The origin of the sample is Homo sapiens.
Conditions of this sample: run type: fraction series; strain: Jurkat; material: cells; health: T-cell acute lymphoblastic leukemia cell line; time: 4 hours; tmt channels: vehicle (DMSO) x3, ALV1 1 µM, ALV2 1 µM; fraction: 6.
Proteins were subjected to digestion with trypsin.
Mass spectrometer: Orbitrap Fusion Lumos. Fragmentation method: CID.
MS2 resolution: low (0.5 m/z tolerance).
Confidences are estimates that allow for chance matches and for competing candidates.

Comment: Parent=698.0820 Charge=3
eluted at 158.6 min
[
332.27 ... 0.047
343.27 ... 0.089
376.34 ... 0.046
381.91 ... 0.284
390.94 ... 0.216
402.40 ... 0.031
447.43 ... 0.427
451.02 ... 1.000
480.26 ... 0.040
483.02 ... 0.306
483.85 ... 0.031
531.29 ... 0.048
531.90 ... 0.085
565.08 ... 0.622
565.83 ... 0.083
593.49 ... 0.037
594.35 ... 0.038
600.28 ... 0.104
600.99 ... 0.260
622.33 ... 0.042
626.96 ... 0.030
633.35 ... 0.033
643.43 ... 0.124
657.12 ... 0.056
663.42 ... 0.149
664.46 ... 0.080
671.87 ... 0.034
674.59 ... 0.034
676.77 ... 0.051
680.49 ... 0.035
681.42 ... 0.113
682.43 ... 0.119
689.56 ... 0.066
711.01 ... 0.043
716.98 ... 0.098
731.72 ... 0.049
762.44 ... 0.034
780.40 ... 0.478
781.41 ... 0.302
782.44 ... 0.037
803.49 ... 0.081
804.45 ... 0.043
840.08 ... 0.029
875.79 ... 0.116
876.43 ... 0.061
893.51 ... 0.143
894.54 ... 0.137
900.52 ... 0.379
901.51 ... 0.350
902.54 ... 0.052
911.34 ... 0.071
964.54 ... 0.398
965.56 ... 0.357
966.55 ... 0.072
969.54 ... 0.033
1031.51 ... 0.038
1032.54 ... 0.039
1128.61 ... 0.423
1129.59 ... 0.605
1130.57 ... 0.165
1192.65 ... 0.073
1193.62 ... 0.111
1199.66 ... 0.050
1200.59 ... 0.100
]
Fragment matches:
y4: 480.26
y7 +PII: 803.49
y7²⁺: 402.40
y8 +P: 900.52
y8²⁺: 451.02
y9 +M: 1031.51
y10 +P: 1128.61
y10²⁺: 565.08
y11 +A: 1199.66
y11²⁺: 600.28
b4: 594.35
b5 +S: 681.42
b6 +V: 780.40
b6²⁺: 390.94
b7 +I: 893.51
b7²⁺: 447.43
b8 +A: 964.54
b9²⁺ +P: 531.29
b10 +M: 1192.65
b5-H2O: 663.42
b6-H2O: 762.44
b1 or y3: 343.27
y17²⁺ or b15²⁺: 875.79
b5-H2O 13C: 664.46
b6 13C: 781.41
y7 13C: 804.45
Assignment: [TMT6plex]-LPPGSVIAPMPPIIHAPR, very strong
Modified residues: a TMT 6/10/11-plex tag on the N-terminus
Molecular formula: C95[13C]4H163N24[15N]O22S
Theoretical neutral mass: 2091.2230 Da
Precursor mass error: +0.6 ppm
Explained intensity: 57%
Cleavages seen: 9 of 17
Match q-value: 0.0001
Protein: Splicing factor 3A subunit 1 (SF3A1, Q15459)
Protein positions: 608-625
Taxon: Homo sapiens
Precursor neutral mass: 2091.224 Da